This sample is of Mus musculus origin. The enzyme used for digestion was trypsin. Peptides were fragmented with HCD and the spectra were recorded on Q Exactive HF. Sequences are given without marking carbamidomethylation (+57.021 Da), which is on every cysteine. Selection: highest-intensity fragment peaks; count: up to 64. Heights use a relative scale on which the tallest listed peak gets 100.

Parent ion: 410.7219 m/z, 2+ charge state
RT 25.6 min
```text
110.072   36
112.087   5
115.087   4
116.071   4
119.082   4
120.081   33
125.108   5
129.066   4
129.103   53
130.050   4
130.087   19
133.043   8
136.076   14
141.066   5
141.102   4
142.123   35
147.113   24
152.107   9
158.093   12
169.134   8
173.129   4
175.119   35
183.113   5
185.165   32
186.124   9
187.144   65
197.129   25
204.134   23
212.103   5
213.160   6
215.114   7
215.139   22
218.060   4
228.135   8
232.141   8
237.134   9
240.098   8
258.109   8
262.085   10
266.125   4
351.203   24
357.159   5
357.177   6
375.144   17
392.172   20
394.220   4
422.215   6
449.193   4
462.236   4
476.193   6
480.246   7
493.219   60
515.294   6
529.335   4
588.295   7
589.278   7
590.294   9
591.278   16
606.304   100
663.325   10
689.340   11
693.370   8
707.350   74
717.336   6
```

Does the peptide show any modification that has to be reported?
None.

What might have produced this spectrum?
ITLTCGR (confidence 99%)

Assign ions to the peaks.
y1	175.119
y2	232.141
y3	392.172
y4	493.219
y5	606.304
y6	707.350
b2	215.139
y1-NH3	158.093
y2-NH3	215.114
y3-NH3	375.144
y4-NH3	476.193
y5-H2O	588.295
y5-NH3	589.278
y6-H2O	689.340
b2-H2O	197.129
a2	187.144
CG internal	218.060
TC internal	262.085
imm. R-NH3	112.087
imm. C(cam)	133.043

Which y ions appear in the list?
y1, y2, y3, y4, y5 and y6.